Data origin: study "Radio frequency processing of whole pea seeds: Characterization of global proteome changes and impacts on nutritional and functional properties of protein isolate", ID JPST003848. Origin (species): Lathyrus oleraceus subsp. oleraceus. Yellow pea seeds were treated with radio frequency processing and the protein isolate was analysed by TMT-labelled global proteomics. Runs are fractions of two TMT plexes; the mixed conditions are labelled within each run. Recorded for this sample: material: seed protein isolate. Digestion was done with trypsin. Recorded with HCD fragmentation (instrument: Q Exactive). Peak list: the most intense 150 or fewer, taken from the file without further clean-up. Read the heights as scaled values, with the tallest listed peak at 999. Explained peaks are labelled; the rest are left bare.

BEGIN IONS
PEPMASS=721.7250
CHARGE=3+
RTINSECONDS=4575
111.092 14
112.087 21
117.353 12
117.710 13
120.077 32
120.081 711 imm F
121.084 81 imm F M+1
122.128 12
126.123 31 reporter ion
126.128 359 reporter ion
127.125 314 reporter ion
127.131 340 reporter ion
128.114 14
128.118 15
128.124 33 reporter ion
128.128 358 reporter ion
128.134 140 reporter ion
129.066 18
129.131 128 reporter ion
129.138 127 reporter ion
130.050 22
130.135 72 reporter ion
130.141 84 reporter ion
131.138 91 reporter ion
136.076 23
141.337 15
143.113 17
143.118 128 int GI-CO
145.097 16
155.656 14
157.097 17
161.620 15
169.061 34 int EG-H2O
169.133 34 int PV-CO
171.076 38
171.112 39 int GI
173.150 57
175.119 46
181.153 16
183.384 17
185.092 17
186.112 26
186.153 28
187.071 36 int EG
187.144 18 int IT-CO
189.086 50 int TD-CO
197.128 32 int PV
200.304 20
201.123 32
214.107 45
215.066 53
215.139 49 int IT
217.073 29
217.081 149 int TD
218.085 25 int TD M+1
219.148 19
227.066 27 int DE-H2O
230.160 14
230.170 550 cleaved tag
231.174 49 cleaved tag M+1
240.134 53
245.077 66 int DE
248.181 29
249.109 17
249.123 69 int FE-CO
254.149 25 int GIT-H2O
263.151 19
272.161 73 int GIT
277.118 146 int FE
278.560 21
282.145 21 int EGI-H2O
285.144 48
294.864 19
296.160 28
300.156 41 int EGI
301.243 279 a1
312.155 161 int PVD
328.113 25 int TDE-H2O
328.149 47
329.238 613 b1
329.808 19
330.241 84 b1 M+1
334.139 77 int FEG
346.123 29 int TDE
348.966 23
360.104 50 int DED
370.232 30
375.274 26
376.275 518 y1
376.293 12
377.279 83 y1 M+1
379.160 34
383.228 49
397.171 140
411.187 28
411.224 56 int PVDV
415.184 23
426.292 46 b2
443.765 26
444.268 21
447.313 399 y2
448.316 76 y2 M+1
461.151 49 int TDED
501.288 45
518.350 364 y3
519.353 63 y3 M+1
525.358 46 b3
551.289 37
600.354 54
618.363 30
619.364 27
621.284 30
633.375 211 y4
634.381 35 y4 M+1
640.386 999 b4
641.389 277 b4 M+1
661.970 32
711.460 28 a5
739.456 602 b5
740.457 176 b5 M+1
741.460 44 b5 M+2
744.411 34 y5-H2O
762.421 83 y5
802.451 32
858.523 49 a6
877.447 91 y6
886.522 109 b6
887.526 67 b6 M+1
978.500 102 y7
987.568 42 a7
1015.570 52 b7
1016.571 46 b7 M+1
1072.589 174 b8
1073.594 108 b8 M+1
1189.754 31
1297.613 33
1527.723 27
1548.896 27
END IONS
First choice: (+229.16)-VPVDVFEGITDEDAAK(+229.16) [firm, 99%]
PTMs: a TMT 6/10/11-plex tag on the N-terminus and a TMT 6/10/11-plex tag on K16; Elemental formula: C91[13C]8H157N19[15N]2O32; Calculated monoisotopic mass: 2162.1513 Da; Error: +0.9 ppm; Explained intensity: 85%; Backbone bonds with an ion: 15 of 15; Order not fixed by the main ion series: none